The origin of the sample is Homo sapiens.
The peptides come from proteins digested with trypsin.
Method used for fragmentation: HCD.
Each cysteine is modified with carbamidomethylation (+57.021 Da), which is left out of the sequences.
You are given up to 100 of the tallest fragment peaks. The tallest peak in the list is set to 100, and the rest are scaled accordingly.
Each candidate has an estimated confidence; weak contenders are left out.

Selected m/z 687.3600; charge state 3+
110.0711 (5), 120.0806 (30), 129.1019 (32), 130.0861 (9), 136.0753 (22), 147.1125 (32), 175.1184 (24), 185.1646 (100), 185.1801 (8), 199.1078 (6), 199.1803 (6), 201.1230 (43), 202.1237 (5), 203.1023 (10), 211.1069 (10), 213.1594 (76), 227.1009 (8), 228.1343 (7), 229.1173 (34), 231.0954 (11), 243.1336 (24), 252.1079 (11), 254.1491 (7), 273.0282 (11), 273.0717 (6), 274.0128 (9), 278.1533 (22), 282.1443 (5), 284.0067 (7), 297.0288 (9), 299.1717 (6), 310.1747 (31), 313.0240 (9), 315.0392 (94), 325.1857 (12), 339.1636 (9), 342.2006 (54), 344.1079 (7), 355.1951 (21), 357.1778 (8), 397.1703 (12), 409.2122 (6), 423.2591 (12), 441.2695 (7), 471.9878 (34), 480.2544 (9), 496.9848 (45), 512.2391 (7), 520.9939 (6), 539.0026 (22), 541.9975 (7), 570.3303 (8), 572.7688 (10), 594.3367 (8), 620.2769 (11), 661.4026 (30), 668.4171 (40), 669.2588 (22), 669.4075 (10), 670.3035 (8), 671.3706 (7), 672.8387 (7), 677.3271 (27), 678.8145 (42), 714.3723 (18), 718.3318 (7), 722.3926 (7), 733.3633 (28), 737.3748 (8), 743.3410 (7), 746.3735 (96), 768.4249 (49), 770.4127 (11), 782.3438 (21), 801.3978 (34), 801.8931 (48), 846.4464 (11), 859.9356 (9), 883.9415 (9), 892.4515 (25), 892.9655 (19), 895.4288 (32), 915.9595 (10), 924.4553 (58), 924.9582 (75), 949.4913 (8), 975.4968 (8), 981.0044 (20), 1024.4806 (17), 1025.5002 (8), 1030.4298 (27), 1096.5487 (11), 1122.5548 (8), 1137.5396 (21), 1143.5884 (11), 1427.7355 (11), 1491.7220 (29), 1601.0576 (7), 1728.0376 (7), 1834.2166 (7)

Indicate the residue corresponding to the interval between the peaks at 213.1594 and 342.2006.
Gap: 129.0412 | Match: glutamate (E) | Residue mass: 129.0426

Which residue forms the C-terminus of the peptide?
Lysine (K)

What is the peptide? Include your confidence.
VLEVQPEKLELIM[Oxidation]DEMK
Confidence: 0.98
Close rivals: none

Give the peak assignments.
- 185.1646: a2
- 746.3735: y12²⁺
- 213.1594: b2
- 924.9582: y15²⁺ iso1
- 924.4553: y15²⁺
- 342.2006: b3
- 801.8931: y13-NH3²⁺
- 801.3978: y13-H2O²⁺
- 147.1125: y1
- 129.1019: y1-H2O
- 895.4288: y7
- 1491.7220: y12
- 278.1533: y2
- 669.2588: y5
- 355.1951: internal PEK
- 782.3438: y6
- 1137.5396: y9
- 981.0044: y16²⁺
- 714.3723: y12-CH4SO²⁺
- 1024.4806: y8
- 423.2591: b4-H2O
- 325.1857: internal VQP
- 1427.7355: y12-CH4SO
- 915.9595: y15-NH3²⁺
- 130.0861: y1-NH3
- 859.9356: y14²⁺
- 339.1636: internal EVQ-H2O
- 737.3748: y12-H2O²⁺
- 357.1778: internal EVQ
- 441.2695: b4

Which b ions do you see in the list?
b2, b3 and b4.

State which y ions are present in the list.
y1, y2, y5, y6, y7, y8, y9, y12, y14, y15 and y16.

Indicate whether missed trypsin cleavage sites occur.
Missed sites: 1, after K8.